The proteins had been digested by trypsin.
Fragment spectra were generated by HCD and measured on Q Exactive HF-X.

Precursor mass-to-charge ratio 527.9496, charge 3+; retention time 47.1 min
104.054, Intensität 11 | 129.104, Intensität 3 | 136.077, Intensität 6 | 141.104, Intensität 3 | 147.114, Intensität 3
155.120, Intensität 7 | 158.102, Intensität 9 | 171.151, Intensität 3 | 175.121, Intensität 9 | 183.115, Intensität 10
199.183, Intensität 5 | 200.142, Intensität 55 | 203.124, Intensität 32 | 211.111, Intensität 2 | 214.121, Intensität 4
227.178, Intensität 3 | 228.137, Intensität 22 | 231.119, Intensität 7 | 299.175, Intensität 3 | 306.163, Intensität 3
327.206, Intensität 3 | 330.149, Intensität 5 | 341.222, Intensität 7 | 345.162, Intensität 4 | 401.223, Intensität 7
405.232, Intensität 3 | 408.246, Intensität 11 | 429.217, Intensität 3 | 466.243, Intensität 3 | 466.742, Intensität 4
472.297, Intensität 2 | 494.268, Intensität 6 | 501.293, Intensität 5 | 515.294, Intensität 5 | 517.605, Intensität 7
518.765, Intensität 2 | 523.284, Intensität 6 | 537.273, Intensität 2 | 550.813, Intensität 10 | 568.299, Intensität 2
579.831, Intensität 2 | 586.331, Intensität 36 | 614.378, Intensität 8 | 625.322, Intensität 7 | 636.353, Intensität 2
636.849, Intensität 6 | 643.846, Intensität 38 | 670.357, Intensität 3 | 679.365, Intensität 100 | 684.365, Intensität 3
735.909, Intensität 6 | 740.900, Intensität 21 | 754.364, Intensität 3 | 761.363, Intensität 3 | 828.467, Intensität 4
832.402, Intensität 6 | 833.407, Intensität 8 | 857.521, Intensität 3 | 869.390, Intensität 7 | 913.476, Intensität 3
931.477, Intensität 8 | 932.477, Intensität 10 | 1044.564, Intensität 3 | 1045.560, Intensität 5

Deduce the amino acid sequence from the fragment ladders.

Given a precursor m/z of 527.9496 and a charge of 3+, the neutral mass equals 1580.827 Da.

Here is the y series, read from the C-terminus and starting from water plus a proton (19.018):
y1 175.121: +156.103 = R
y2 306.163: +131.042 = M
y3 405.232: +99.069 = V
y4 568.299: +163.067 = Y
y5 625.322: +57.023 = G
y6 754.364: +129.042 = E
y7 869.390: +115.026 = D
Last y -> MH+ (whole peptide): 712.44 = an unread stretch

Here is the b series, read from the N-terminus and starting from a proton (1.007):
b2 200.142: +199.135 = possibly A + K
b(n) 501.293: +301.151 = an unread stretch
b(n) 614.378: +113.085 = L/I
b(n) 828.467: +214.089 = possibly D + V

Given the precursor mass, the b ion at 614.378 and the y ion at 869.390 break bonds that are 99.07 apart: V

Partial sequence: [gap 199.135][gap 301.151]LVDEGYVMR. L is written for L/I.

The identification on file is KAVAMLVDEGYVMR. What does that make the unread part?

Gap 199.135 -> KA (199.132)
Gap 301.151 -> VAM (301.146)
Peptide mass: 1580.805 Da (calculated).

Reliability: high, 98%
Assigned peaks: b2 (200.142) | y3^2 (203.124) | immonium M (104.054) | b2-17 (183.115) | y1 (175.121) | b6 (614.378) | y5 (625.322) | y7 (869.390) | immonium Y (136.077) | b5 (501.293) | b8 (828.467) | y3 (405.232) | y6 (754.364) | b6-17^2 (299.175) | y2 (306.163) | b3-18^2 (141.104) | y4 (568.299)